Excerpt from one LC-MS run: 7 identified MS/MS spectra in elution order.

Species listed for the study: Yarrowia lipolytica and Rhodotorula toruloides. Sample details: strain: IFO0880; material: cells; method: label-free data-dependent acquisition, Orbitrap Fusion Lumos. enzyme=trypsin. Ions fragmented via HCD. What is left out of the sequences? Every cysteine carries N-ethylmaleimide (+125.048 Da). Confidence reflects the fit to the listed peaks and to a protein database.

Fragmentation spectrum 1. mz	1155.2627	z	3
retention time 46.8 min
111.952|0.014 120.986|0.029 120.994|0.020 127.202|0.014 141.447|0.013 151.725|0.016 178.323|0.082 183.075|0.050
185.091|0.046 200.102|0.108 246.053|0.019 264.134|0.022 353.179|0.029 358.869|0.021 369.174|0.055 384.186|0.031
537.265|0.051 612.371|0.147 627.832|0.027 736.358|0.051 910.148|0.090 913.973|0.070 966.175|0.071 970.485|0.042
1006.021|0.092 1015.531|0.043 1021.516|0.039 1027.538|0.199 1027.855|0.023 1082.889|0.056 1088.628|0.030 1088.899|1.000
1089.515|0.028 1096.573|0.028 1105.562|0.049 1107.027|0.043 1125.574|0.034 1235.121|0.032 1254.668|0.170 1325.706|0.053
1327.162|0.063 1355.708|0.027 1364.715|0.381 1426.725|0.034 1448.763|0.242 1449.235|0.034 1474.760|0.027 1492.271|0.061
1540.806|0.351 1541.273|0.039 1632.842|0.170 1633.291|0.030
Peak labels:
| m/z | ion |
|---|---|
| 1088.899 | y_35 3+ |
| 1364.715 | y_29 2+ |
| 1540.806 | y_33 2+ |
| 1448.763 | y_31 2+ |
| 1254.668 | y_13 |
| 1632.842 | y_35 2+ |
| 612.371 | y_6 |
| 200.102 | b_2 |
| 1492.271 | y_32 2+ |
| 369.174 | internal PSPS |
| 1325.706 | y_14 |
| 537.265 | internal PSPSPA |
| 736.358 | b_8 |
| 183.075 | b_2-NH3 |
| 1105.562 | b_24 2+ |
| 185.091 | internal PS |
| 1015.531 | y_10 |
| 1426.725 | b_31 2+ |
| 384.186 | b_4 |
| 353.179 | internal PSPA |
| 1096.573 | b_24-H2O 2+ |
| 627.832 | y_13 2+ |
| 1355.708 | y_29-H2O 2+ |
Proposed peptide: AQPSPSPAPPATSRPAPSPASSVAPAASTSQPPALSK
Reliability: good

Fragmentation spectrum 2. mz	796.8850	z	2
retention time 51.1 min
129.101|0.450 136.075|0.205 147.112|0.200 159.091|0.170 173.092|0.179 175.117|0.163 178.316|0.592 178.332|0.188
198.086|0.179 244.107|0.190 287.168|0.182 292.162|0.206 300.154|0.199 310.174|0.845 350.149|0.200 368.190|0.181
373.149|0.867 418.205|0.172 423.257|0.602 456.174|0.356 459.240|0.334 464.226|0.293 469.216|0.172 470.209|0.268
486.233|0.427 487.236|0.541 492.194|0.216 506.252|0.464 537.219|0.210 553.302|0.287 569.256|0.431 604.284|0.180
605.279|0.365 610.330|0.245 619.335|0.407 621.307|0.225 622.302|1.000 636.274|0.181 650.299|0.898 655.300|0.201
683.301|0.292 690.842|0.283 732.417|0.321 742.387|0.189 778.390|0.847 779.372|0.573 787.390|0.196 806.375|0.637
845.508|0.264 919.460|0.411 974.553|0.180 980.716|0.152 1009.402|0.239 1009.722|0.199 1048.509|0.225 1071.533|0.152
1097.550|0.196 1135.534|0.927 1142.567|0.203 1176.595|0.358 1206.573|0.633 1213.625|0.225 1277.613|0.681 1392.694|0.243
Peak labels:
| m/z | ion |
|---|---|
| 423.257 | y_9 2+ |
| 506.252 | y_6 |
| 129.101 | y_1-H2O |
| 619.335 | y_7 |
| 1176.595 | y_12 |
| 732.417 | y_8 |
| 845.508 | y_9 |
| 1392.694 | y_14 |
| 147.112 | y_1 |
| 974.553 | y_10 |
| 173.092 | a_2 |
Proposed peptide: EASEDSELLLGSAGSK
Reliability: good
Another precursor seems to contribute: GTGVAASELGLM(ox)AGADR [z=2] - y_1 175.117, y_6 636.274, y_8 806.375, y_9 919.460, y_11 1135.534, y_12 1206.573, y_13 1277.613

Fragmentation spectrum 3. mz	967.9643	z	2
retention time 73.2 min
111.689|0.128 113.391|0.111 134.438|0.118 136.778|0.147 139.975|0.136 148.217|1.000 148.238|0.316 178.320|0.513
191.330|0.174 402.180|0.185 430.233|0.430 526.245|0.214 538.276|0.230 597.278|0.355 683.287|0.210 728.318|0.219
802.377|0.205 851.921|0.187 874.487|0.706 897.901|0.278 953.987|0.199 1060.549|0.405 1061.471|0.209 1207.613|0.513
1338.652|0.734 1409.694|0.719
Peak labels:
| m/z | ion |
|---|---|
| 1338.652 | y_11 |
| 1409.694 | y_12 |
| 874.487 | y_7 |
| 1207.613 | y_10 |
| 1060.549 | y_9 |
| 597.278 | b_6 |
| 728.318 | b_7 |
| 526.245 | b_5 |
| 1061.471 | b_10 |
| 802.377 | y_14 2+ |
| 851.921 | y_15 2+ |
Proposed peptide: TMVGHAMFGEPFDVQLR
Reliability: good

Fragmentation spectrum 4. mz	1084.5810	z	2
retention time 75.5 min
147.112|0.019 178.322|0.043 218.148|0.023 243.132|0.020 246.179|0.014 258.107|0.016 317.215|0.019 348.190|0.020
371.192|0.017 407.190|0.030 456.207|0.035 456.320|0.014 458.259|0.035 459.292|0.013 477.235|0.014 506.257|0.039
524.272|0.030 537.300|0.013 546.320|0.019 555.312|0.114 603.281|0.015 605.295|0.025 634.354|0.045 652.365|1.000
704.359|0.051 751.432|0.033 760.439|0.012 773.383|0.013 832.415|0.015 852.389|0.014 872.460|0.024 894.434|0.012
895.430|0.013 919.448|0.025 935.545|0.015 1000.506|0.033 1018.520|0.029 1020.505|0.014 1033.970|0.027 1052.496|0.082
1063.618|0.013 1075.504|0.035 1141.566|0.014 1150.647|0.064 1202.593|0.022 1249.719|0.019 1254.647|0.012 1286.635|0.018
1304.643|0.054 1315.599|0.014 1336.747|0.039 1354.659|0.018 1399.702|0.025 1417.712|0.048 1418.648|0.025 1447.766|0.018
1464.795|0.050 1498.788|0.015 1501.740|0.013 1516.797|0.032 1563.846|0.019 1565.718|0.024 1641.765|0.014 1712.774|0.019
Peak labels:
| m/z | ion |
|---|---|
| 652.365 | y_6 |
| 555.312 | y_5 |
| 1150.647 | y_11 |
| 1304.643 | b_12 |
| 704.359 | b_6 |
| 1464.795 | y_14 |
| 1417.712 | b_13 |
| 634.354 | y_6-H2O |
| 1336.747 | y_13 |
| 506.257 | internal PPPDV |
| 458.259 | y_4 |
| 1000.506 | b_9-H2O |
| 751.432 | y_7 |
| 1516.797 | b_14 |
| 407.190 | internal PPPD |
| 1018.520 | b_9 |
| 605.295 | b_5 |
| 1399.702 | b_13-H2O |
| 919.448 | b_8 |
| 243.132 | internal LE |
| 348.190 | b_3 |
| 1563.846 | y_15 |
| 1249.719 | y_12 |
| 147.112 | y_1 |
| 1447.766 | y_14-NH3 |
| 1286.635 | b_12-H2O |
| 371.192 | internal LEQ |
| 258.107 | internal EQ |
| 935.545 | y_9 |
| 832.415 | b_7 |
| 1498.788 | b_14-H2O |
| 477.235 | b_4 |
| 246.179 | y_2 |
| 1063.618 | y_10 |
| 537.300 | y_5-H2O |
Proposed peptide: AYLEQVQSVSQALVPPPDVK
Reliability: firm
Another precursor seems to contribute: TPQEFFTDFM(ox)M(ox)GGVSAAVAK [z=2] - y_2 218.148, y_3 317.215, b_4 456.207, y_5 459.292, y_6 546.320, y_13 1315.599

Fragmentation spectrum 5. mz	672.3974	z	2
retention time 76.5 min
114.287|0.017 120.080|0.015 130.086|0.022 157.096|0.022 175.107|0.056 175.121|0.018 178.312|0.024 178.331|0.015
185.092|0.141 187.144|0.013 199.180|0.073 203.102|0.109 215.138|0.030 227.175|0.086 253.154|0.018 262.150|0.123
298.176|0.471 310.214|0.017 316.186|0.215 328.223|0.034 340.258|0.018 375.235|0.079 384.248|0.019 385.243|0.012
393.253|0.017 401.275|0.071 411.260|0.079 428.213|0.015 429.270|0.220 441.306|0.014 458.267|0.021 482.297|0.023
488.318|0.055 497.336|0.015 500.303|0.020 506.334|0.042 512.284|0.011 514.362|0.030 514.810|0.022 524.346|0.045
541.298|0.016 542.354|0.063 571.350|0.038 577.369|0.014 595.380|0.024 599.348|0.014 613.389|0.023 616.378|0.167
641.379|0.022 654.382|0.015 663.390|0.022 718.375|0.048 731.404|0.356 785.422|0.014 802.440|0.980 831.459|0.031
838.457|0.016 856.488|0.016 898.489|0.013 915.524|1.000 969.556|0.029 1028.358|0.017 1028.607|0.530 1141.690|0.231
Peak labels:
| m/z | ion |
|---|---|
| 915.524 | y_8 |
| 802.440 | y_7 |
| 1028.607 | y_9 |
| 298.176 | b_3-H2O |
| 731.404 | y_6 |
| 1141.690 | y_10 |
| 429.270 | b_4 |
| 316.186 | b_3 |
| 616.378 | y_5 |
| 185.092 | b_2-H2O |
| 262.150 | y_2 |
| 203.102 | b_2 |
| 227.175 | internal LL |
| 375.235 | y_3 |
| 411.260 | b_4-H2O |
| 199.180 | internal LL-CO |
| 401.275 | a_4 |
| 542.354 | b_5 |
| 175.107 | a_2 |
| 488.318 | y_4 |
| 524.346 | b_5-H2O |
| 571.350 | y_10 2+ |
| 328.223 | internal TLL |
| 514.362 | a_5 |
| 215.138 | internal TL |
| 969.556 | b_9 |
| 595.380 | b_6-H2O |
| 613.389 | b_6 |
| 514.810 | y_9 2+ |
| 663.390 | parent-H2O 2+ |
| 458.267 | y_8 2+ |
| 175.121 | y_1 |
| 340.258 | internal LLL |
| 310.214 | internal TLL-H2O |
| 428.213 | internal LADQ |
| 441.306 | internal TLLL |
| 599.348 | y_5-NH3 |
| 785.422 | y_7-NH3 |
| 187.144 | internal TL-CO |
Proposed peptide: TTLLLADQLISR
Reliability: firm

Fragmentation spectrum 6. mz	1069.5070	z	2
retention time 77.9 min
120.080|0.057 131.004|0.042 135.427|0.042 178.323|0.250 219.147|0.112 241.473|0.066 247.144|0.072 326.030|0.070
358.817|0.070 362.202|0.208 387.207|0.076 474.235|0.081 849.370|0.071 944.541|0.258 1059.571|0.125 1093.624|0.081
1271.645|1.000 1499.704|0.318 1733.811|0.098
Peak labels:
| m/z | ion |
|---|---|
| 1271.645 | y_13 |
| 1499.704 | y_14 |
| 944.541 | y_10 |
| 362.202 | y_4 |
| 1059.571 | y_11 |
| 219.147 | a_2 |
| 1733.811 | y_16 |
| 474.235 | b_5-H2O |
| 247.144 | b_2 |
| 120.080 | imm F |
Proposed peptide: VFSASFCPDDPTTLAVAGSK
Reliability: good

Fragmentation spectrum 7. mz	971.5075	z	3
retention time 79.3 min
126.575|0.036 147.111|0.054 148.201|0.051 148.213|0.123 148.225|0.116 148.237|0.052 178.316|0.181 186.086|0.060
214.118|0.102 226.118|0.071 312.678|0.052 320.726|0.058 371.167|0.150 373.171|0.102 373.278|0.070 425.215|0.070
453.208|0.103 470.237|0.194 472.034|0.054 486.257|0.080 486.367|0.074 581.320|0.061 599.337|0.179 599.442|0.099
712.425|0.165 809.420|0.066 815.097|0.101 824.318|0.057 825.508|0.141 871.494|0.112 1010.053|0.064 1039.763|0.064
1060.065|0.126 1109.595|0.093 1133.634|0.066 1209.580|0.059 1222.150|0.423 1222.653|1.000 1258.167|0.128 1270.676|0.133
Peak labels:
| m/z | ion |
|---|---|
| 1222.653 | y_23 2+ isotope |
| 1222.150 | y_23 2+ |
| 470.237 | b_5 |
| 371.167 | internal NANA |
| 1270.676 | y_12 |
| 1060.065 | y_20 2+ |
| 871.494 | y_9 |
| 453.208 | b_5-NH3 |
| 214.118 | b_2 |
| 373.171 | internal SVDA |
| 1109.595 | y_21 2+ |
| 1133.634 | y_11 |
| 147.111 | y_1 |
Proposed peptide: VNANAPQVTSVDAVYIHYVEPVSLAAGK
Reliability: good